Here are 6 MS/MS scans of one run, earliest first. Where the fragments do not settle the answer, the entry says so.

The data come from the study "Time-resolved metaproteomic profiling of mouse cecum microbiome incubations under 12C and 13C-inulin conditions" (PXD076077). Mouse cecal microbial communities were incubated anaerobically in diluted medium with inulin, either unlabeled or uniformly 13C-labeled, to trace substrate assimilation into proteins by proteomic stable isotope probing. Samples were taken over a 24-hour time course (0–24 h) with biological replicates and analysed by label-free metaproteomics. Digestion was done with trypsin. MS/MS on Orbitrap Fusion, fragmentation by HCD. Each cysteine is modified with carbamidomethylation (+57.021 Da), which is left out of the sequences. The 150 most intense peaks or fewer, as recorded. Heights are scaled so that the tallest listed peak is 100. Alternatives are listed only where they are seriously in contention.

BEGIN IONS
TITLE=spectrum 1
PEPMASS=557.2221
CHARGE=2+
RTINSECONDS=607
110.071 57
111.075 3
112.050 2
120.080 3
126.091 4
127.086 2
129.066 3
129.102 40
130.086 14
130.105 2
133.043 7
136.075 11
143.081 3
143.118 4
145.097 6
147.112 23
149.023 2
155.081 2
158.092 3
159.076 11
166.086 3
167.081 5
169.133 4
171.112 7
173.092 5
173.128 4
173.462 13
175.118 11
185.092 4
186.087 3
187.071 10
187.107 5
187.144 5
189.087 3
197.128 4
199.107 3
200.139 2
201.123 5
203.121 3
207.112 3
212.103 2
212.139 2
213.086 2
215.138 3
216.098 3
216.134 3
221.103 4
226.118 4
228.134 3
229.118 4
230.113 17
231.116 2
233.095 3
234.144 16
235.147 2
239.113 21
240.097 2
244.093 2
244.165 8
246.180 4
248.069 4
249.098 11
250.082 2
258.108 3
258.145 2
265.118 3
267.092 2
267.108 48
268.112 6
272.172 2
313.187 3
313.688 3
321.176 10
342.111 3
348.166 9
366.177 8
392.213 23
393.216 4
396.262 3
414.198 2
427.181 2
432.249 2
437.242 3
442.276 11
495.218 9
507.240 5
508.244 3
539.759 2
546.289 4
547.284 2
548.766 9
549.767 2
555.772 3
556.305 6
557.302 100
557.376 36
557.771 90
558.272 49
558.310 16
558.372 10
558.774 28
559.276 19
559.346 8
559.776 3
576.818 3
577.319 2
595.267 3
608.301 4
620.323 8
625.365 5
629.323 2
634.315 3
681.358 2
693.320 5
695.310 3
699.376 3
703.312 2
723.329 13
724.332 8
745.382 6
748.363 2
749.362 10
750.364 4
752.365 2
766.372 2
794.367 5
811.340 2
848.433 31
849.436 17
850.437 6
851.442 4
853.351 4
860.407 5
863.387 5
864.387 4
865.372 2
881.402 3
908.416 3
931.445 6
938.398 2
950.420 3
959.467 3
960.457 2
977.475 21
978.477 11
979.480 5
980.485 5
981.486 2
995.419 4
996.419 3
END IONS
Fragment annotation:
m/z 129.102: y1-H2O
m/z 130.086: y1-NH3
m/z 130.105: y1-H2O iso1
m/z 133.043: imm. C(cam)
m/z 147.112: y1
m/z 233.095: a2
m/z 246.180: y2
m/z 427.181: y7²⁺
m/z 432.249: y4
m/z 629.323: y6-CH4SO
m/z 693.320: y6
m/z 853.351: y7
ID: EMCNM(+15.99)DAVK [75%]
Observed mass: 1112.430 Da

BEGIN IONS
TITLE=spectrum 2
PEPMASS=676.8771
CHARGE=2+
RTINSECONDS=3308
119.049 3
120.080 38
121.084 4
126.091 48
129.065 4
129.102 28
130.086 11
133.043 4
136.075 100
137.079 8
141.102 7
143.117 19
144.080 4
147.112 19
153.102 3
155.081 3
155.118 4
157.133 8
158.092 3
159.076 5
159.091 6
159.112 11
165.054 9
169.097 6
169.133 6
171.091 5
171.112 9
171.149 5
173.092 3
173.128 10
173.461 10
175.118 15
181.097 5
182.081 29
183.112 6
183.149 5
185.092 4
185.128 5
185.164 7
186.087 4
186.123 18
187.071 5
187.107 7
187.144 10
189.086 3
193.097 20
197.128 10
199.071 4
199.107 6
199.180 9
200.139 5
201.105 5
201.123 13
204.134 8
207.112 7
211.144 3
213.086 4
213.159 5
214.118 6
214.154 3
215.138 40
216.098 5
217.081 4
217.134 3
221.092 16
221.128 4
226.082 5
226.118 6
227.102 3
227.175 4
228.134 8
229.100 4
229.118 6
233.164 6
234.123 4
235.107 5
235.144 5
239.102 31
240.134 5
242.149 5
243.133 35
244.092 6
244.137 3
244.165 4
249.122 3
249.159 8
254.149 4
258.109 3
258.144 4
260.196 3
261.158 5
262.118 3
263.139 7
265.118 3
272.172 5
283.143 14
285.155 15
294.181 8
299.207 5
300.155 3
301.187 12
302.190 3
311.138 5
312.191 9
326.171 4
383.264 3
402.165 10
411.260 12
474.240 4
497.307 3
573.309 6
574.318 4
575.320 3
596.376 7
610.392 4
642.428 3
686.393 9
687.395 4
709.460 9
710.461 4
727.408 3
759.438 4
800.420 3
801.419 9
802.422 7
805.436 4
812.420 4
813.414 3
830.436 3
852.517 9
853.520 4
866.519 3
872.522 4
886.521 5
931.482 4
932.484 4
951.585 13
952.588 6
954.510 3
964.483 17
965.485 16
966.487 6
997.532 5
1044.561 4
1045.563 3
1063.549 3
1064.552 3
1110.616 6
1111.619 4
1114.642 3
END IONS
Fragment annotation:
m/z 136.075: imm. Y
m/z 137.079: imm. Y iso1
m/z 182.081: y1
m/z 215.138: a2
m/z 221.092: y2-H2O
m/z 239.102: y2
m/z 243.133: b2
m/z 244.137: b2 iso1
m/z 294.181: PTL-H2O internal
m/z 299.207: IGK internal
m/z 300.155: EIG internal
m/z 312.191: PTL internal
m/z 402.165: y3
m/z 411.260: PTLV internal
m/z 574.318: PTLVY internal
m/z 575.320: PTLVY internal iso1
m/z 812.420: y7
m/z 852.517: b8
m/z 853.520: b8 iso1
m/z 951.585: b9
m/z 952.588: b9 iso1
m/z 997.532: y9
m/z 1110.616: y10
m/z 1111.619: y10 iso1
m/z 1114.642: b10
ID: LEIGKPTLVYGY [99%]
PTMs: none
Intensity explained: 30%
Observed mass: 1351.740 Da
Specificity: one end was not made by the enzyme

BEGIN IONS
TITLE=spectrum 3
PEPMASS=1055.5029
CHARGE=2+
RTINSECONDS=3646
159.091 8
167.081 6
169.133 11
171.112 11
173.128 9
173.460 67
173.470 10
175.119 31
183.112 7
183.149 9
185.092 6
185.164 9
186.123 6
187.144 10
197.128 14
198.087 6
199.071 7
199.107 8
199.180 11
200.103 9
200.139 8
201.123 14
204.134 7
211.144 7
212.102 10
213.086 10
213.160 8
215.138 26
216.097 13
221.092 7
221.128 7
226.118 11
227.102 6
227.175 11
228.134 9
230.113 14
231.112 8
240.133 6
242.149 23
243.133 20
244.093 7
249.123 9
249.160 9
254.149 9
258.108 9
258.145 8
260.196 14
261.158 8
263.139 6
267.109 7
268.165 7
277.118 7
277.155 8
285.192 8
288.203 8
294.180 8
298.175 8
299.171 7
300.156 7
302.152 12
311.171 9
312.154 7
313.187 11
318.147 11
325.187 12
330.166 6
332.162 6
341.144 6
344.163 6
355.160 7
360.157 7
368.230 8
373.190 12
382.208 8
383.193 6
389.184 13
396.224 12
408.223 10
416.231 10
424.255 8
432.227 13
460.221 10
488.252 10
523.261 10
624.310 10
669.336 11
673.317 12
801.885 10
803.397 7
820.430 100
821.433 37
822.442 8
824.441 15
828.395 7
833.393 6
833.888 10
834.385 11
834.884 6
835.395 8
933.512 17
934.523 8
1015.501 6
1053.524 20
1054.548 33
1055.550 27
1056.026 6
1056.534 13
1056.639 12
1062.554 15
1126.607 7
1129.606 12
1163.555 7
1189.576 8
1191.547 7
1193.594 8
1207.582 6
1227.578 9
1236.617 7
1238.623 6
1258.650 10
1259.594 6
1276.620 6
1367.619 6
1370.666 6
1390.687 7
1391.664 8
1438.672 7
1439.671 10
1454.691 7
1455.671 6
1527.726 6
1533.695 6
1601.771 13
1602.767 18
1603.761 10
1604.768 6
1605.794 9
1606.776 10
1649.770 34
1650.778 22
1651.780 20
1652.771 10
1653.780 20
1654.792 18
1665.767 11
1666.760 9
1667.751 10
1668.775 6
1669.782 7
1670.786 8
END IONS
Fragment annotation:
m/z 171.112: b2
m/z 175.119: y1
m/z 240.133: AAP internal
m/z 254.149: b3-CH4SO
m/z 298.175: PVT internal
m/z 318.147: b3
m/z 325.187: b4-CH4SO
m/z 332.162: LM(+15.99)A internal
m/z 389.184: b4
m/z 396.224: b5-CH4SO
m/z 432.227: a5
m/z 460.221: b5
m/z 523.261: y4
m/z 624.310: y5
m/z 803.397: y7-NH3
m/z 820.430: y7
m/z 821.433: y7 iso1
m/z 822.442: y7 iso2
m/z 933.512: y8
m/z 934.523: y8 iso1
m/z 1062.554: y9
m/z 1193.594: y10
m/z 1438.672: y13
m/z 1439.671: y13 iso1
m/z 1649.770: y15
m/z 1650.778: y15 iso1
m/z 1651.780: y15 iso2
m/z 1652.771: y15 iso3
ID: GLM(+15.99)AAPNGGMMEIPVTSNFR at M+1 [99%]
PTMs: oxidation on M3
Intensity explained: 28%
Observed mass: 2108.991 Da (M+1 peak)

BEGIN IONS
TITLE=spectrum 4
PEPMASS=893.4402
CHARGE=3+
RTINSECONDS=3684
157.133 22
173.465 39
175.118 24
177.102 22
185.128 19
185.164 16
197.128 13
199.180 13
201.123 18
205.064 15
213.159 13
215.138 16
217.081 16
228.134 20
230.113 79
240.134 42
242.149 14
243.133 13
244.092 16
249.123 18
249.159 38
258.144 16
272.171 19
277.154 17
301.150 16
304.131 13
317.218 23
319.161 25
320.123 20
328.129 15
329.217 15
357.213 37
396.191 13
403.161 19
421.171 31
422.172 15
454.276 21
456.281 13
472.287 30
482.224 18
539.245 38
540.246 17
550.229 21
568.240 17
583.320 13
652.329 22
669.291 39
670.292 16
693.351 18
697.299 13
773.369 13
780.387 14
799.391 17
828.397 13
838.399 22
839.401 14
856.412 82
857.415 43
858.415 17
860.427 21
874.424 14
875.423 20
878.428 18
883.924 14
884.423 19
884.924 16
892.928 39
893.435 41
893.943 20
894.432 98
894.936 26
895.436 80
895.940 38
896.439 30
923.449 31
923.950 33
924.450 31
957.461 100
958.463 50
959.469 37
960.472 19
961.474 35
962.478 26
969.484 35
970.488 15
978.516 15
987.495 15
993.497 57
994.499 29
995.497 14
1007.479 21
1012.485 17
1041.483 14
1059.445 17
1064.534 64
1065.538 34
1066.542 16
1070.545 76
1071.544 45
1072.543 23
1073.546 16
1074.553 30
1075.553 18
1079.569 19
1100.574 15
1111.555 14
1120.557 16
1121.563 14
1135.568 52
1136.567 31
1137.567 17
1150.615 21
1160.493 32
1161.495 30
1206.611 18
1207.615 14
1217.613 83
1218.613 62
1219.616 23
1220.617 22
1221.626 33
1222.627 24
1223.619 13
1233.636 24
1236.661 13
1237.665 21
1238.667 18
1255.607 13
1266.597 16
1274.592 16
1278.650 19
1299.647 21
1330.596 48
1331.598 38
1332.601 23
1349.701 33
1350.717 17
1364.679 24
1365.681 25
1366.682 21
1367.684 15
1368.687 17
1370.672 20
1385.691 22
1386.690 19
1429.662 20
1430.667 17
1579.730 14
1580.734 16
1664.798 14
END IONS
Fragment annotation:
m/z 157.133: a2
m/z 185.128: b2
m/z 301.150: y3-H2O
m/z 319.161: y3
m/z 482.224: y4
m/z 539.245: y5
m/z 540.246: y5 iso1
m/z 652.329: y6
m/z 780.387: y7
m/z 838.399: y18-NH3²⁺
m/z 993.497: y9
m/z 994.499: y9 iso1
m/z 995.497: y9 iso2
m/z 1064.534: y10
m/z 1065.538: y10 iso1
m/z 1066.542: y10 iso2
m/z 1135.568: y11
m/z 1136.567: y11 iso1
m/z 1137.567: y11 iso2
m/z 1206.611: y12
m/z 1207.615: y12 iso1
m/z 1579.730: y17
m/z 1580.734: y17 iso1
ID: ALAETDAVTIIGGGDSAAAVNQLGYGDK at M+1 [90%]
PTMs: none
Intensity explained: 15%
Observed mass: 2677.299 Da (M+1 peak)

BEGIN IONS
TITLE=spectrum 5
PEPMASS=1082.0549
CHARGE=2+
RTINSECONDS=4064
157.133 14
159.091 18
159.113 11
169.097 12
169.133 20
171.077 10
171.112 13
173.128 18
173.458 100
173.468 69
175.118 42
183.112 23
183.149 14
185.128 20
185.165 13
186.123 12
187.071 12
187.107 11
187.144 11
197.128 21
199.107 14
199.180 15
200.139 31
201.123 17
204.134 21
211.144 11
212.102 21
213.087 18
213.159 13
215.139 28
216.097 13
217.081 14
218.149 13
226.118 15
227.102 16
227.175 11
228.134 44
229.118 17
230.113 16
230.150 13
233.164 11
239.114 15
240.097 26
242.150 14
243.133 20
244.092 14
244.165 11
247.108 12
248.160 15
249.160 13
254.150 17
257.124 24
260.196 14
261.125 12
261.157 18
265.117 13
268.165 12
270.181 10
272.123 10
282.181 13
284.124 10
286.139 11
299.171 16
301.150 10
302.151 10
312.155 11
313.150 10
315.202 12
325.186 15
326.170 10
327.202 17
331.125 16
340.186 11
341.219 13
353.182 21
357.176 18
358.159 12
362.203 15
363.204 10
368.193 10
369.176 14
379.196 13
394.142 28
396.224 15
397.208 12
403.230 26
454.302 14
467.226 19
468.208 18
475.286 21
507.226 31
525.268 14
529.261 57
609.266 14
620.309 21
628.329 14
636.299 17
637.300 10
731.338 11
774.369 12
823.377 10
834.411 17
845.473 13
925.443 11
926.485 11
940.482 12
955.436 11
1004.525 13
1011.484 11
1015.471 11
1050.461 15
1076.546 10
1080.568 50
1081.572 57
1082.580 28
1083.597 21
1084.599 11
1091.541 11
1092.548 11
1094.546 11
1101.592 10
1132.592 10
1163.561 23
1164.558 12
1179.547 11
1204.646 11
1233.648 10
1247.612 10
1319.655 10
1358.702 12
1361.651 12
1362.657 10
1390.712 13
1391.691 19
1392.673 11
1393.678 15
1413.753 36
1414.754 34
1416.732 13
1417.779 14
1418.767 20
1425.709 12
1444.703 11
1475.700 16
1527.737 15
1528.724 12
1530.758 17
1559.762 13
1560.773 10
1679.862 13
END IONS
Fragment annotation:
m/z 200.139: a2
m/z 228.134: b2
m/z 261.157: y2
m/z 327.202: b3
m/z 396.224: b4-H2O
m/z 397.208: b4-NH3
m/z 403.230: y4
m/z 525.268: b5-H2O
m/z 834.411: y8
m/z 1004.525: y10
m/z 1091.541: y11
m/z 1092.548: y11 iso1
m/z 1204.646: y12
m/z 1319.655: y13
m/z 1390.712: y14
ID: QVVSENIADLSGLSCAIAANK at M+3 [60%]
Observed mass: 2162.095 Da (M+3 peak)

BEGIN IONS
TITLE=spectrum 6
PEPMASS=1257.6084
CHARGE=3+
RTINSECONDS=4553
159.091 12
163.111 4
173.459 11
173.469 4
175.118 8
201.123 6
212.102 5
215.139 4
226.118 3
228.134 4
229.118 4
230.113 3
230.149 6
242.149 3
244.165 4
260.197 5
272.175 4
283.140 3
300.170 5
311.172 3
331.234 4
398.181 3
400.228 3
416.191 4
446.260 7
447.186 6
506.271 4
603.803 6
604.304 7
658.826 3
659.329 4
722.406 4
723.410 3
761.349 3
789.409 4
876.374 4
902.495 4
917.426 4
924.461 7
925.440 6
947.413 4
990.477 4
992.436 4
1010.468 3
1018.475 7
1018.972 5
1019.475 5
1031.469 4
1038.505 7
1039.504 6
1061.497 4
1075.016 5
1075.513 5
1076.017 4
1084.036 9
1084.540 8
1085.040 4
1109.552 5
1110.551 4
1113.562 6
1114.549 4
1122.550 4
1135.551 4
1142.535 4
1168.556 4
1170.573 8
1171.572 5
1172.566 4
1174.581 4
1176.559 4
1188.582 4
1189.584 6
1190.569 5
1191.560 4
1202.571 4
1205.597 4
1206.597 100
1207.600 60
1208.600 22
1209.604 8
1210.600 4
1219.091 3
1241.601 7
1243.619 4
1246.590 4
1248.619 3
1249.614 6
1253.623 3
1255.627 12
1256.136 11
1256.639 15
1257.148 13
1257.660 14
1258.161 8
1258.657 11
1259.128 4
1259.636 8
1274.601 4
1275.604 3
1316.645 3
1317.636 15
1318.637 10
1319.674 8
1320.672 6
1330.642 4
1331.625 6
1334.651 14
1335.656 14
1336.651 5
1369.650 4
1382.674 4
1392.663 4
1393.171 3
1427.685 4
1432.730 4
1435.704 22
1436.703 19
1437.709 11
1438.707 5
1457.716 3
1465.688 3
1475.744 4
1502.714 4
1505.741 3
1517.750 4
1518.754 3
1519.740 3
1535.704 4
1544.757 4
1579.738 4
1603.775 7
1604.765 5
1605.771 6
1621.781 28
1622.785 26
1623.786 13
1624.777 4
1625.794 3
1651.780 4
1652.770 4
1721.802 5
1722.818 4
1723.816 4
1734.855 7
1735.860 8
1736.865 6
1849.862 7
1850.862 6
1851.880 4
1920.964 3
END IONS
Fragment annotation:
m/z 159.091: imm. W
m/z 201.123: DI-CO internal
m/z 212.102: TQ-H2O internal
m/z 215.139: b2
m/z 226.118: QP internal
m/z 229.118: DI internal
m/z 230.113: TQ internal
m/z 230.149: TK internal
m/z 260.197: y2
m/z 272.175: WI-CO internal
m/z 283.140: PAN internal
m/z 300.170: WI internal
m/z 331.234: y3
m/z 398.181: WTQ-H2O internal
m/z 416.191: WTQ internal
m/z 446.260: y4
m/z 447.186: PYAD internal
m/z 603.803: y11²⁺
m/z 604.304: y11²⁺ iso1
m/z 658.826: b12-H2O²⁺
m/z 659.329: b12-H2O²⁺ iso1
m/z 722.406: y6
m/z 723.410: y6 iso1
m/z 789.409: b7
m/z 902.495: b8
m/z 924.461: y8
m/z 925.440: b18²⁺
m/z 1018.475: b19²⁺
m/z 1018.972: b19²⁺ iso1
m/z 1019.475: b19²⁺ iso2
m/z 1038.505: y9
m/z 1039.504: y9 iso1
m/z 1075.016: b20²⁺
m/z 1075.513: b20²⁺ iso1
m/z 1076.017: b20²⁺ iso2
m/z 1109.552: y10
m/z 1110.551: y10 iso1
m/z 1188.582: b11-NH3
m/z 1189.584: b11-NH3 iso1
m/z 1205.597: b11
m/z 1206.597: y11
m/z 1207.600: y11 iso1
m/z 1208.600: y11 iso2
m/z 1209.604: y11 iso3
m/z 1274.601: y23-NH3²⁺
m/z 1316.645: b12-H2O
m/z 1331.625: y24-H2O²⁺
m/z 1334.651: b12
m/z 1335.656: b12 iso1
m/z 1336.651: b12 iso2
m/z 1435.704: y13
m/z 1436.703: y13 iso1
m/z 1437.709: y13 iso2
m/z 1438.707: y13 iso3
m/z 1465.688: b13
m/z 1579.738: b14
m/z 1603.775: y14-H2O
m/z 1621.781: y14
m/z 1622.785: y14 iso1
m/z 1623.786: y14 iso2
m/z 1624.777: y14 iso3
m/z 1721.802: b16
m/z 1722.818: b16 iso1
m/z 1723.816: b16 iso2
m/z 1734.855: y15
m/z 1735.860: y15 iso1
m/z 1736.865: y15 iso2
m/z 1849.862: b18
m/z 1850.862: b18 iso1
m/z 1851.880: b18 iso2
m/z 1920.964: y16
ID: LTKPYADITSDEMNAAGAWIWTQPANSDYIDAIK at M+1 [99%]
PTMs: none
Intensity explained: 60%
Observed mass: 3769.803 Da (M+1 peak)